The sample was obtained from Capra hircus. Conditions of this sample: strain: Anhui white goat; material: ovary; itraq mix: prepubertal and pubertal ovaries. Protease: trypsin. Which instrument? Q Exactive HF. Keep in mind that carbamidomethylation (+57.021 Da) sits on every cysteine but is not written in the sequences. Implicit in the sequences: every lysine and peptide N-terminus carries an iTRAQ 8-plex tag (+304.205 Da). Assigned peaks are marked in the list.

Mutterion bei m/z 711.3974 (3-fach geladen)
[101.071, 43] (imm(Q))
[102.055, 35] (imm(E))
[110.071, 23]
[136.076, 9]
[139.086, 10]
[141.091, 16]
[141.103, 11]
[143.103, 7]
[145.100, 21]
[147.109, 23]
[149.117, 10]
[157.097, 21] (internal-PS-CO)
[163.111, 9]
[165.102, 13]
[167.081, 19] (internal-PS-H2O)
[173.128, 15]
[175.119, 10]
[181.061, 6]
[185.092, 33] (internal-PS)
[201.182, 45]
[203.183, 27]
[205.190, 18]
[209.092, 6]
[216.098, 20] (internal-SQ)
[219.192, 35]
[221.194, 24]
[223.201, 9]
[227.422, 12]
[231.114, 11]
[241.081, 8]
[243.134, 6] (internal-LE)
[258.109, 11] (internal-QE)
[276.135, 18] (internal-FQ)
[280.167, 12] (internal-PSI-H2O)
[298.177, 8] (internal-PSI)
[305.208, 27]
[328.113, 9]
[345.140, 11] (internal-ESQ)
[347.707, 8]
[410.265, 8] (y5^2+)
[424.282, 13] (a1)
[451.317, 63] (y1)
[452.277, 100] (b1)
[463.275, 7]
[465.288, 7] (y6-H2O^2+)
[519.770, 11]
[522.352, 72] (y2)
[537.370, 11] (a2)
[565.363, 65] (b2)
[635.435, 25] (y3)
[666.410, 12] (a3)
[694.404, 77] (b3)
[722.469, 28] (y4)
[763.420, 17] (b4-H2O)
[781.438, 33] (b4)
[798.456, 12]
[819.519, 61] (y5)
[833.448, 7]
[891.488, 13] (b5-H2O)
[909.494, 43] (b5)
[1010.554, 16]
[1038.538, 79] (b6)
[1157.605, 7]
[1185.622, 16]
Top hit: FLESQEFQPSIAK
P(correct): 99%
Formula: C84[13C]14H154N22[15N]2O28
Theoretical neutral mass: 2131.1775 Da
Precursor mass error: -3.3 ppm
Bond coverage: 11 of 12
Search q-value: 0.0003
From protein: Serine/threonine-protein phosphatase 2A 56 kDa regulatory subunit (PPP2R5E, A0A452G2S7)
Position in protein: 161-173
Organism: Capra hircus
Order not shown by the fragments: F7-Q8